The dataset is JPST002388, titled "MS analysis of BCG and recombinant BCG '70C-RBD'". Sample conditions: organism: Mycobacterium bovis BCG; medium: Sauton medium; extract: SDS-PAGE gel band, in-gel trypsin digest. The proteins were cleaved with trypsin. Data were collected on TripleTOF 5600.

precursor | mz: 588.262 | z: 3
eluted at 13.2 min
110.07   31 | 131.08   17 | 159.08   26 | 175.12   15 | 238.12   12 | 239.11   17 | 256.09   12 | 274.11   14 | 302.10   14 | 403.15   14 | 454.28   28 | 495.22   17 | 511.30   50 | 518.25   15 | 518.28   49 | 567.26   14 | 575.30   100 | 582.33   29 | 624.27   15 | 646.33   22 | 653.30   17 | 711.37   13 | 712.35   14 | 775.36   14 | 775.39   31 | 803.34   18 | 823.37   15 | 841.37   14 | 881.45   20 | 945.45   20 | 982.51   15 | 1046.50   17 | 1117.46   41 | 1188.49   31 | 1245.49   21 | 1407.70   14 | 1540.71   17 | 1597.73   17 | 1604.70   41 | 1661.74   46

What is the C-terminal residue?
R, that is, arginine.

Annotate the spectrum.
{"175.12": "y1 +R", "518.28": "y4 +PM(+15.99)V", "575.30": "y5 +G", "646.33": "y6 +A", "624.27": "y11++", "1604.70": "y14 +DEI", "1661.74": "y15 +G", "159.08": "b2 +TG", "274.11": "b3 +D", "653.30": "b6 +EIH", "841.37": "b8 +TS", "1117.46": "b10 +M(+15.99)E", "1188.49": "b11 +A", "1245.49": "b12 +G", "454.28": "y4-CH4SO", "945.45": "y9-CH4SO", "1046.50": "y10-CH4SO", "1540.71": "y14-CH4SO", "1597.73": "y15-CH4SO", "256.09": "b3-H2O", "823.37": "b8-H2O", "131.08": "a2", "302.10": "int GDE", "495.22": "int DEIH", "110.07": "imm. H"}

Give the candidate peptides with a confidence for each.
TGDEIHTSM(+15.99)EAGPM(+15.99)VR
Match probability: 99%